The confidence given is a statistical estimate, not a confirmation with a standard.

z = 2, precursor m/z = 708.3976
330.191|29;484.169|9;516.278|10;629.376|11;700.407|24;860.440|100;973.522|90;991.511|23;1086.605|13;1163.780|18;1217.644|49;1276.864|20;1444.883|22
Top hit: VVMLLC[Carbamidomethyl]ALNNIR
Match probability: 0.99
Calculated mass: 1414.7789 Da | Matched intensity: 69% | Bond coverage: 6 of 11 | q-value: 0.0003 | Residues whose order the peaks leave open: L8-R12
Matched peaks: 629.376 (y5) | 700.407 (y6) | 860.440 (y7) | 973.522 (y8) | 1086.605 (y9) | 1217.644 (y10)

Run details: Sample organism: Arabidopsis thaliana. Recorded for this sample: material: rosette leaf, StrepTactin affinity eluate. Protein cleavage by trypsin. Acquired on Q Exactive.